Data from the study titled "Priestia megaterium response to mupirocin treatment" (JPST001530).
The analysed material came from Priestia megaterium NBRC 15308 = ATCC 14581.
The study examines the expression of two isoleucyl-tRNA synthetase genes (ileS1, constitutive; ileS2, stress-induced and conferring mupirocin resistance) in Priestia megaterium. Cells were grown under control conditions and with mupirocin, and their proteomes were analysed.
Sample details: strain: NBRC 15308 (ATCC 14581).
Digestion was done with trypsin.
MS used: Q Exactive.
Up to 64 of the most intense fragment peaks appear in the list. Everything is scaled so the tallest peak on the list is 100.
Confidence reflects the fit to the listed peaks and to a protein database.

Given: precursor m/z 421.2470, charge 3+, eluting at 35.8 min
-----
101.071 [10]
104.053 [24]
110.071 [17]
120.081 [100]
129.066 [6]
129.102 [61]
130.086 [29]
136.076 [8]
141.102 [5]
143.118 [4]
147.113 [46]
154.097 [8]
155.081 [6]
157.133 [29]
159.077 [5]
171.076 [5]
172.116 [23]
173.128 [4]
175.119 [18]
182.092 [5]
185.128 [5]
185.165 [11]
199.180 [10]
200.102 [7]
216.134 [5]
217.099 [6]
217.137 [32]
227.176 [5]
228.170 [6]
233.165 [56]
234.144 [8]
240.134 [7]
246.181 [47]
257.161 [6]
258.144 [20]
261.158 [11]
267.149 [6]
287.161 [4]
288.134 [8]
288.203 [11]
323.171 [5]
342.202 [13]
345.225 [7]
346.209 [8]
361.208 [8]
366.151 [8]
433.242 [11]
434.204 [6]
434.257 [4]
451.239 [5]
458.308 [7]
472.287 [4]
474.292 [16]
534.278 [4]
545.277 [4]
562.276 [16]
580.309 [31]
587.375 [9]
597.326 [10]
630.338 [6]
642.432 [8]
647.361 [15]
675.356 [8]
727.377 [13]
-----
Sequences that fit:
#1 VPHGGGGIILDVK - near certain, 99%
Monoisotopic mass: 1260.7190 Da
Intensity explained: 33%
Protein: DNA-directed RNA polymerase subunit beta (rpoB, A0A0B6AKT8)
Location: 879-891
Neutral mass: 1260.719 Da
Stretches of unproven order: V1-G7
Annotated peaks:
y1 147.11
y2 246.18
y3 361.21
y4 474.29
y5 587.38
b7 562.28
b8 675.36
y1-H2O 129.10
y1-NH3 130.09
y2-H2O 228.17
a7 534.28
a8 647.36
internal-ILD 342.20
immonium H 110.07